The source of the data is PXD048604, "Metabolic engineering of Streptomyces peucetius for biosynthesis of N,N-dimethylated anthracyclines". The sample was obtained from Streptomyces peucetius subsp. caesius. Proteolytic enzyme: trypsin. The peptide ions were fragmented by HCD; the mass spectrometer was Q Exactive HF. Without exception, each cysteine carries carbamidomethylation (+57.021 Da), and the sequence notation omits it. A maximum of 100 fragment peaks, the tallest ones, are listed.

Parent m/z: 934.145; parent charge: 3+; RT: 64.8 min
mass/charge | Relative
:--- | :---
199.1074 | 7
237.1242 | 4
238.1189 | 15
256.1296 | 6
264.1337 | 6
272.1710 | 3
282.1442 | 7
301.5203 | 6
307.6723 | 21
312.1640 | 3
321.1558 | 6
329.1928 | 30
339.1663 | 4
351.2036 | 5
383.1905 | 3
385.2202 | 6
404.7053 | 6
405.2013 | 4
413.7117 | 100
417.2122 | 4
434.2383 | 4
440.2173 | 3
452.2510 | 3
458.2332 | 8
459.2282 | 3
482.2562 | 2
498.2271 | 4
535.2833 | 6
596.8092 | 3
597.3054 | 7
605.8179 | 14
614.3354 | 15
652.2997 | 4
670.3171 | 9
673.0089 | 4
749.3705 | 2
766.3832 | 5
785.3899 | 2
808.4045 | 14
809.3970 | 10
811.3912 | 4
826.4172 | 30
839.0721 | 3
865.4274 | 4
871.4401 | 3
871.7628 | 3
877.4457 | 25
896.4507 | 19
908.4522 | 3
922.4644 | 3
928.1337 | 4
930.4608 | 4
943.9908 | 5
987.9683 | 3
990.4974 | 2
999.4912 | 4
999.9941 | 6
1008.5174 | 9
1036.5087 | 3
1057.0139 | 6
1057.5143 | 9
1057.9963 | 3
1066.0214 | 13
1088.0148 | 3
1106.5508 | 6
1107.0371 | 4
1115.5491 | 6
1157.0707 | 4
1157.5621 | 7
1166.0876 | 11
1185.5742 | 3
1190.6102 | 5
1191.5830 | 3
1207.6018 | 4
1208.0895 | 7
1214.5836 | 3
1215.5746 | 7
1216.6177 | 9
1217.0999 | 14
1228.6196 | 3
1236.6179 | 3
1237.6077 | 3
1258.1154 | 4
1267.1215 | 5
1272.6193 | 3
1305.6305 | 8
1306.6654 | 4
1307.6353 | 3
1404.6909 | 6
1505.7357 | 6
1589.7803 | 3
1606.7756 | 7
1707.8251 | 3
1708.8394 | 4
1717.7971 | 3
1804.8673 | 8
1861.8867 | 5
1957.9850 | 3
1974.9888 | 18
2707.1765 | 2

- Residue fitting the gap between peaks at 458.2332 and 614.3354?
  The gap is 156.1022, which matches arginine (R), residue mass 156.1011.

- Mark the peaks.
  329.1928 -> y3 +PGR, 458.2332 -> y4 +E, 614.3354 -> y5 +R, 307.6723 -> y5++, 826.4172 -> y7 +PD, 413.7117 -> y7++, 605.8179 -> y10++ +RLD, 943.9908 -> y16++, 1008.5174 -> y17++ +E, 1066.0214 -> y18++ +D, 1115.5491 -> y19++ +V, 1166.0876 -> y20++ +T, 1216.6177 -> y21++ +T, 1267.1215 -> y22++ +T, 877.4457 -> y23+++ +P, 896.4507 -> y24+++ +G, 1974.9888 -> b18, 1236.6179 -> b22++, 312.1640 -> y3-NH3, 597.3054 -> y5-NH3, 808.4045 -> y7-H2O, 809.3970 -> y7-NH3, 404.7053 -> y7-H2O++, 405.2013 -> y7-NH3++, 1036.5087 -> y9-H2O, 596.8092 -> y10-H2O++, 1307.6353 -> y11-H2O, 999.4912 -> y17-H2O++, 999.9941 -> y17-NH3++, 1057.0139 -> y18-H2O++, 1057.5143 -> y18-NH3++, 1106.5508 -> y19-H2O++, 1107.0371 -> y19-NH3++, 1157.0707 -> y20-H2O++, 1157.5621 -> y20-NH3++, 1207.6018 -> y21-H2O++, 1208.0895 -> y21-NH3++, 1258.1154 -> y22-H2O++, 1306.6654 -> y23-H2O++, 351.2036 -> b4-H2O, 452.2510 -> b5-H2O, 865.4274 -> b16-NH3++, 1957.9850 -> b18-NH3, 928.1337 -> p-H2O+++, 199.1074 -> int. PT, 238.1189 -> int. GPT-H2O, 256.1296 -> int. GPT, 385.2202 -> int. IDR, 498.2271 -> int. PDRE, 652.2997 -> int. PDREPG

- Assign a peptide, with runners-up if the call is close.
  {"LGPTTTVDEALTYIDRLDPDREPGR": "99%"}